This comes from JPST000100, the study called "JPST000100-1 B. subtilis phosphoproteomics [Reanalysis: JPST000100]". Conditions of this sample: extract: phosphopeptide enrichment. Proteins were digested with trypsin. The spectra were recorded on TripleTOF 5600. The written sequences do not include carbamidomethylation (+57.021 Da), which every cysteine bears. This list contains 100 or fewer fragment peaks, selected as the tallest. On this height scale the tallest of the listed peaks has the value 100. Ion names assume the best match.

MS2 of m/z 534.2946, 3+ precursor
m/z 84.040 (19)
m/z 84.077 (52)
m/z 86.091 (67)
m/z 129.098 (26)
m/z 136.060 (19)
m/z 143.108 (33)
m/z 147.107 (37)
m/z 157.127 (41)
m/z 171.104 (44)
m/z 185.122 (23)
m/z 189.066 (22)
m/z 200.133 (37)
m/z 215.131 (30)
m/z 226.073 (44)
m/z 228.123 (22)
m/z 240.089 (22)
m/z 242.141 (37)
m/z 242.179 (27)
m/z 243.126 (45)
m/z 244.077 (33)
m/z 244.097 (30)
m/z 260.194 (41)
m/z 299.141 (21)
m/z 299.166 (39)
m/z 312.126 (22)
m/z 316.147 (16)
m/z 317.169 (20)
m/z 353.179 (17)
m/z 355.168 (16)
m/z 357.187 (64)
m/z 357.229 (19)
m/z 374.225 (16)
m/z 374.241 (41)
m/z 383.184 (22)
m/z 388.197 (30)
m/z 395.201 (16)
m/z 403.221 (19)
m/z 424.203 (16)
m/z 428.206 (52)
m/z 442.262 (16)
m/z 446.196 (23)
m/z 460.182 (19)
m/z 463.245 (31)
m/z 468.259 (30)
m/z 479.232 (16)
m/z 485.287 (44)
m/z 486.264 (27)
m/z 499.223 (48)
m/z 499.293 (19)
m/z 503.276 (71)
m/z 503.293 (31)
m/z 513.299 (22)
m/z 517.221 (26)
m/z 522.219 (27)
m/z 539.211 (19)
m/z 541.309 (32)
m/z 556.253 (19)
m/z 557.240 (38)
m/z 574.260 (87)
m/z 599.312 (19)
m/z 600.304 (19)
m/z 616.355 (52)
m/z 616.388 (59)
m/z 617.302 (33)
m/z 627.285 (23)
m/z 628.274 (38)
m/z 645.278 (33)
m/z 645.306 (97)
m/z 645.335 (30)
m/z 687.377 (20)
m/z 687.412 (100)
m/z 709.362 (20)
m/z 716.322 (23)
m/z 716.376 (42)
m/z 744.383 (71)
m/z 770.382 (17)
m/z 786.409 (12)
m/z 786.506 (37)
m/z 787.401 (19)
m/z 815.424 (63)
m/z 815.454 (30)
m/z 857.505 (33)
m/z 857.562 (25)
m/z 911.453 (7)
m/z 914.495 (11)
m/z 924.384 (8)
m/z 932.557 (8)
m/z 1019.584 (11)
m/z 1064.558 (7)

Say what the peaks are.
260.194 -> y2 +LK, 374.241 -> y3 +N, 503.276 -> y4 +E, 616.355 -> y5 +I, 687.412 -> y6 +A, 857.505 -> y8 +AV, 317.169 -> b3 +KGM, 574.260 -> b5 +EQ, 645.306 -> b6 +A, 744.383 -> b7 +V, 815.424 -> b8 +A, 486.264 -> y4-NH3, 556.253 -> b5-H2O, 557.240 -> b5-NH3, 627.285 -> b6-H2O, 628.274 -> b6-NH3, 716.376 -> a7

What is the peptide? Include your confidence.
KGMEQAVAVAIENLK
Estimated confidence: firm

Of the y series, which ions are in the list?
y2, y3, y4, y5, y6 and y8.

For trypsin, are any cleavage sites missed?
1 left uncut: after K1.

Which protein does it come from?
Chaperonin GroEL (groEL, P28598), residues 117 to 131; the same sequence is also encoded elsewhere (other genes: 1).